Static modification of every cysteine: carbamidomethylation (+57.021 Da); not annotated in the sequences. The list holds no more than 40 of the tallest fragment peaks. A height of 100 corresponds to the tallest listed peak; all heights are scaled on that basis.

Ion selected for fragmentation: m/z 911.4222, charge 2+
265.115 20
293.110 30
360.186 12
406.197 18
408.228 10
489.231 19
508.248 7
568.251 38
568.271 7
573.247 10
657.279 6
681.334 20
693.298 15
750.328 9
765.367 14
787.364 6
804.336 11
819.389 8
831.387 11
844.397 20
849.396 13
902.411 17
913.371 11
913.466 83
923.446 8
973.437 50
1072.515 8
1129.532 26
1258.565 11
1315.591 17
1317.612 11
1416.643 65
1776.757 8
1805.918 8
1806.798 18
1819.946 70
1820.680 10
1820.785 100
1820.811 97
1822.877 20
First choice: EYITGEGVEYICFNK (prob. 0.99)
Mods: only the fixed ones
Molecular formula: C82H120N18O27S
Theoretical neutral mass: 1820.8291 Da
Precursor error: +0.4 ppm
Source protein: Complement factor H like 4 isoform X1 (cfhl4, A0A9R0ANA8)
Protein positions: 603-617
Neutral mass: 1820.830 Da
Peak labels:
ion	m/z
a2	265.12
b2	293.11
b3	406.20
y3	408.23
b4-18	489.23
y4	568.25
y5	681.33
b6	693.30
b7	750.33
y13^2+	765.37
b8-18	831.39
y6	844.40
b8	849.40
prec-18^2+	902.41
y7	973.44
y8	1072.52
y9	1129.53
y10	1258.57
y11	1315.59
y12	1416.64

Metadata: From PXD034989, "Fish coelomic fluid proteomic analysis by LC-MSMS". Proteins were digested with trypsin. Mass spectrometer: timsTOF Pro.